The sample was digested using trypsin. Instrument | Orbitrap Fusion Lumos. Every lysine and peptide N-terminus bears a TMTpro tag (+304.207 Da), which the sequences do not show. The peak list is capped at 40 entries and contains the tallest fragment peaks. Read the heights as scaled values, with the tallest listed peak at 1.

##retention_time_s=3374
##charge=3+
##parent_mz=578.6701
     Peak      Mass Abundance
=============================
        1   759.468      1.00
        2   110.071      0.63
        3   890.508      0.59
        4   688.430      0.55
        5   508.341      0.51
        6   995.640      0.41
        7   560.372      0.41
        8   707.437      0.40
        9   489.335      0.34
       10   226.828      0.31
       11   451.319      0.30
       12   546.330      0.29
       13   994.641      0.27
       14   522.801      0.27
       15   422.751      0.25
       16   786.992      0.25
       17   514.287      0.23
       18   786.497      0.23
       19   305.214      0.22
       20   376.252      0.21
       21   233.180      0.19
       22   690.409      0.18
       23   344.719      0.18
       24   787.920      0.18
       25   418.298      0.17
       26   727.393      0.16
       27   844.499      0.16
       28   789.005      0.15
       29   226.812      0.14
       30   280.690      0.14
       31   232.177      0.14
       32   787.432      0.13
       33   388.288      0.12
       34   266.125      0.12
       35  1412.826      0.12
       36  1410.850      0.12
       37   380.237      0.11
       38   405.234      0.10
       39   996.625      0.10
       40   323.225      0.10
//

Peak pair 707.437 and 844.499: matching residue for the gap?
Delta = 137.062; match: histidine (H) (residue mass 137.059).

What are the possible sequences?
ALAQAMHQAGK (99%)

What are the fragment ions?
110.071 -> Imm-H, 266.125 -> internal HQ, 305.214 -> whole tag, 376.252 -> b1, 422.751 -> y5^2+, 451.319 -> y1, 489.335 -> b2, 508.341 -> y2, 514.287 -> b7^2+, 560.372 -> b3, 688.430 -> b4, 690.409 -> y4-NH3, 707.437 -> y4, 759.468 -> b5, 844.499 -> y5, 890.508 -> b6

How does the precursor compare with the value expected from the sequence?
Calc. m/z 578.6707, error -1.1 ppm.